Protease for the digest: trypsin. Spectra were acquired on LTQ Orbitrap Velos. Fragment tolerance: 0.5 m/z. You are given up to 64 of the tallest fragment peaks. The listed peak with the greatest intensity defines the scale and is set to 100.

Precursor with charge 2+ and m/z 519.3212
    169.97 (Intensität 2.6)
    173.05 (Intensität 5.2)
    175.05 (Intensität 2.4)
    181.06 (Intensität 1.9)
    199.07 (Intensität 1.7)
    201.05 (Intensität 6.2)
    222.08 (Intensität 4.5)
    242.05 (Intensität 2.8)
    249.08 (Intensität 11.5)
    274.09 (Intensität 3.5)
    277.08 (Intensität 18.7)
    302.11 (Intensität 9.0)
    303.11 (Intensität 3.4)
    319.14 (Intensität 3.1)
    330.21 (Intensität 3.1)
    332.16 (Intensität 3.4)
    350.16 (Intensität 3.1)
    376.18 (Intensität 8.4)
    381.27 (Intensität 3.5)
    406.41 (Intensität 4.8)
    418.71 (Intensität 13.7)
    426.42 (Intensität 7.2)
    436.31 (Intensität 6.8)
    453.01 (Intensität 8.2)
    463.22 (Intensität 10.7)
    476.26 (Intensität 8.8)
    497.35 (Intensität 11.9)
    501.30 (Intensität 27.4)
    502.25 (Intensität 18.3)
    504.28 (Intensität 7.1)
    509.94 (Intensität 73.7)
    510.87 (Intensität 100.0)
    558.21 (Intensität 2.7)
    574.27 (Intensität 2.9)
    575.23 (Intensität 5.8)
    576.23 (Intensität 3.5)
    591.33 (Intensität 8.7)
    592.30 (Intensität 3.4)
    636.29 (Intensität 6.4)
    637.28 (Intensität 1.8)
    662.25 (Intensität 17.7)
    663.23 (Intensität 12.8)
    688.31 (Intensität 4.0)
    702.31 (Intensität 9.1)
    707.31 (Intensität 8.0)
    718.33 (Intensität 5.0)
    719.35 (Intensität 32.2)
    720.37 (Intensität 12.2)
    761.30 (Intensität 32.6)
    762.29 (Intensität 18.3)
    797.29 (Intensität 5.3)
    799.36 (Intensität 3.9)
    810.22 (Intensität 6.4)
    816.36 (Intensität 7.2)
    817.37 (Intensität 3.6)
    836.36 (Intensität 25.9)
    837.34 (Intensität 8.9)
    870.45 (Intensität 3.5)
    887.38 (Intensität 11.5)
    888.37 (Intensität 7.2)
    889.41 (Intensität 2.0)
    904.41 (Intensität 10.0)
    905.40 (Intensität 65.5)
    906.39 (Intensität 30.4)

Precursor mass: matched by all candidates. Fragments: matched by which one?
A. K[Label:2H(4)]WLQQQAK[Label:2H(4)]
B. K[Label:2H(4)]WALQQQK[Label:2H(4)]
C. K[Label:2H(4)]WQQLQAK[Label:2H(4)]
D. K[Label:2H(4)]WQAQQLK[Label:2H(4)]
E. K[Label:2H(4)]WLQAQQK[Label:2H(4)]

Answer: C

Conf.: very high, 99%
Fragment annotation:
ion	m/z
y2	222.08
y3	350.16
y4	463.22
y5	591.33
y6	719.35
y7	905.40
b2	319.14
b4	575.23
b5	688.31
b6	816.36
b7	887.38
y3-H2O	332.16
y5-NH3	574.27
y6-NH3	702.31
b2-NH3	302.11
b4-NH3	558.21
b6-NH3	799.36
b7-NH3	870.45
prec-H2O^2+	509.94
y5 M+1	592.30
y6 M+1	720.37
b6 M+1	817.37
y7 M+1	906.39